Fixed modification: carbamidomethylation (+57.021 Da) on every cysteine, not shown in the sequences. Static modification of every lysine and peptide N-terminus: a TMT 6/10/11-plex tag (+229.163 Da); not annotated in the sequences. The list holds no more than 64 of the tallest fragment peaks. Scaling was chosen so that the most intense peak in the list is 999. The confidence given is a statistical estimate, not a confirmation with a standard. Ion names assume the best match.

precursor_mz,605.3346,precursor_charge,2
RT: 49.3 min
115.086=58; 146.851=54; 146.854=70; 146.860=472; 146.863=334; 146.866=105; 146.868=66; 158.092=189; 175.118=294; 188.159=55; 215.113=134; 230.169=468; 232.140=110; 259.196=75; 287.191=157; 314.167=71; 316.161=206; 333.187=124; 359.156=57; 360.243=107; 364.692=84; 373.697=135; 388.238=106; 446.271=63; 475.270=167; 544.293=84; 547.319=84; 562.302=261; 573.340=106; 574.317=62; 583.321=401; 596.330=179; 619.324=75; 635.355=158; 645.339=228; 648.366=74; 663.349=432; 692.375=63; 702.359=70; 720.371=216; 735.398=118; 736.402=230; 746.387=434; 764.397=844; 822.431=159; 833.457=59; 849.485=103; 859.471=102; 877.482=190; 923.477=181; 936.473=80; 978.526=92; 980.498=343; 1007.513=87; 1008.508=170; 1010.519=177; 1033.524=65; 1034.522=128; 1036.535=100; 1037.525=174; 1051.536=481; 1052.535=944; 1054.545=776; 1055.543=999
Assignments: 175.12 is y1 +R, 232.14 is y2 +G, 333.19 is y3 +T, 446.27 is y4 +I, 547.32 is y5 +T, 648.37 is y6 +T, 735.40 is y7 +S, 822.43 is y8 +S, 923.48 is y9 +T, 287.19 is b1 +G, 388.24 is b2 +T, 475.27 is b3 +S, 562.30 is b4 +S, 663.35 is b5 +T, 764.40 is b6 +T, 877.48 is b7 +I, 978.53 is b8 +T, 158.09 is y1-NH3, 215.11 is y2-NH3, 316.16 is y3-NH3, 544.29 is b4-H2O, 645.34 is b5-H2O, 746.39 is b6-H2O, 859.47 is b7-H2O, 259.20 is a1, 360.24 is a2, 635.36 is a5, 736.40 is a6, 849.49 is a7, 596.33 is prec-H2O 2+, 230.17 is whole tag
Best candidate: GTSSTTITGR (prob. 99%)
Modified residues: only the fixed ones
Precursor mass error: -1.4 ppm
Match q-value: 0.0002
Source protein: Plasminogen (PLG, P06868)
Position in protein: 394-403
Species: Bos taurus
Stretches of unproven order: none

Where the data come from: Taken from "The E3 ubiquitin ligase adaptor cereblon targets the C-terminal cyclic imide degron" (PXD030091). Species in the dataset: Homo sapiens and Bos taurus. The study maps C-terminal cyclic imide post-translational modifications in proteins and tests whether the E3 ligase adaptor cereblon recognises them as degrons. Proteomes of tissues (red blood cells, bovine lens) and human cell lines were profiled by TMT-labelled quantitative proteomics to see how cereblon regulates these modifications globally. Recorded for this sample: strain: MM.1S; material: cells. Digest: trypsin. The peptide ions were fragmented by HCD; the mass spectrometer was Orbitrap Fusion Lumos.